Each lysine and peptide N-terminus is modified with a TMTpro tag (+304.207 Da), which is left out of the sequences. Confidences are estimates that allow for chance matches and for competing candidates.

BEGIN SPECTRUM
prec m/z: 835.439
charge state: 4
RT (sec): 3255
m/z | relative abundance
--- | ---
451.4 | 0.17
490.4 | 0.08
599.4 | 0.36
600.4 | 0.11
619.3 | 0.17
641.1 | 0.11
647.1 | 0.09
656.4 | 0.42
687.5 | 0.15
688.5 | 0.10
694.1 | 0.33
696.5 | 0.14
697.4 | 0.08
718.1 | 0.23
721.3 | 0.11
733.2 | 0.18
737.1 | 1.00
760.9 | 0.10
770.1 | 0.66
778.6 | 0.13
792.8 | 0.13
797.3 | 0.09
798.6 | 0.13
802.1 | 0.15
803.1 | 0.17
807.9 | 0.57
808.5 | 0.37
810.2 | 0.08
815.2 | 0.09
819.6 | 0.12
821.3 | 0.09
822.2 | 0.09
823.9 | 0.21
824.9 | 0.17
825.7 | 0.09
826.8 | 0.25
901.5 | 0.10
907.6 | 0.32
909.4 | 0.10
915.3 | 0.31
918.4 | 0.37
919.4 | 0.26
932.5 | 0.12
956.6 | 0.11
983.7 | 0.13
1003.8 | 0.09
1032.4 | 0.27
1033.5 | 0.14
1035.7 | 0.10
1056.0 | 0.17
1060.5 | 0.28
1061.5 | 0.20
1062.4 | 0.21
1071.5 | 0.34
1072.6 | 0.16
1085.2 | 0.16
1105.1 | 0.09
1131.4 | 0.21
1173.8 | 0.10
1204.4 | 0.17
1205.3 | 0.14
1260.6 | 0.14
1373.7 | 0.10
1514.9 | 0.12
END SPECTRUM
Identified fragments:
737.1	b14 3+
770.1	b15 3+
807.9	b16 3+
656.4	b12 3+
918.4	y9
1071.5	y20-H2O 2+
694.1	b13 3+
907.6	b19 3+
915.3	b11 2+
1032.4	y10
919.4	y9 M+1
1131.4	y11
733.2	b8 2+
619.3	y6
687.5	y13 2+
1260.6	y12
1033.5	y10 M+1
983.7	b12 2+
641.1	b6 2+
1373.7	y13
821.3	y8
490.4	b3 2+
Candidate peptides:
1. KIEISTIASNYHLEVNPSDAGNSDR: confident
Chemical formula: C131[13C]14H234N36[15N]4O49
Monoisotopic mass: 3337.7399 Da
Intensity explained: 50%
Cleavages seen: 11 of 24
Order not shown by the fragments: K1-E3, I4-T6, I7-A8, S9-Y11, S18-D19, A20-R25

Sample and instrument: Biological source: Homo sapiens. Enzymatic digestion was performed using trypsin. Precursors were fragmented using CID; instrument: Orbitrap Fusion Lumos. Fragment m/z values are accurate only to about 0.5.